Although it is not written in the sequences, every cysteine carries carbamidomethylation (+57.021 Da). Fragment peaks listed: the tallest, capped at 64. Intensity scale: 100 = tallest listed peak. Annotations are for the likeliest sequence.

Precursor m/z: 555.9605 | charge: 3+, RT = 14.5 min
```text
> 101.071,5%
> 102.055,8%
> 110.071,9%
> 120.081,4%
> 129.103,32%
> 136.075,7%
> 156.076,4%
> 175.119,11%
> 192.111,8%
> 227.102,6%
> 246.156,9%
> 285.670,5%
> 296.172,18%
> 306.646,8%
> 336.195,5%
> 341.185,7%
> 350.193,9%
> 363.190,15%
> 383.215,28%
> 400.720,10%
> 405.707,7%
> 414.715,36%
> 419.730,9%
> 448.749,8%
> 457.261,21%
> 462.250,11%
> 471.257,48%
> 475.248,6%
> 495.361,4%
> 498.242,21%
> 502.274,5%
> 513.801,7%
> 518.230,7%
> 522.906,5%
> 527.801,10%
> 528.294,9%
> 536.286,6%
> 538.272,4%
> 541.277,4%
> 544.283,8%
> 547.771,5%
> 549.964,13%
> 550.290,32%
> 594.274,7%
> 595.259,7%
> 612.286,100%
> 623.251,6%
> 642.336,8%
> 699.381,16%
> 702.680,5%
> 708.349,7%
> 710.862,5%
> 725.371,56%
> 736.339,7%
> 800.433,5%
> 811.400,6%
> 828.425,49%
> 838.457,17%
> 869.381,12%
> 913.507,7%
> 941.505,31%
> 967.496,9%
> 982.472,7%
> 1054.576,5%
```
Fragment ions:
175.12,y1
246.16,y2
383.22,y3
192.11,y3++
498.24,y4
612.29,y5
306.65,y5++
725.37,y6
363.19,y6++
838.46,y7
419.73,y7++
967.50,y8
285.67,b5++
699.38,b6
350.19,b6++
828.43,b7
414.72,b7++
941.51,b8
471.26,b8++
527.80,b9++
642.34,b11++
710.86,b12++
594.27,y5-H2O
595.26,y5-NH3
708.35,y6-NH3
475.25,y8-H2O++
341.19,b6-H2O++
811.40,b7-NH3
405.71,b7-H2O++
462.25,b8-H2O++
913.51,a8
549.96,p-H2O+++
550.29,p-NH3+++
227.10,internal-PE
102.06,immonium E
110.07,immonium H
ID: KRTSPEELLNDHAR
Assignment confidence: near certain
Also possible: nothing close
Molecular formula: C69H116N24O24; Calculated monoisotopic mass: 1664.8594 Da; Precursor error: +0.1 ppm; Share of listed intensity explained: 74%; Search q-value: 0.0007; Observed mass: 1664.860 Da; Peptide ends: one end was not made by the enzyme; Residues whose order the peaks leave open: K1-P5

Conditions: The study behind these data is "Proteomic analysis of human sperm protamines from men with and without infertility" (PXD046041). The biological source of the sample is Homo sapiens. Sample conditions: material: sperm; extract: acid-extracted protamines, gel bands of protamine 1 and 2. Enzyme: chymotrypsin. The instrument was Orbitrap Fusion Lumos.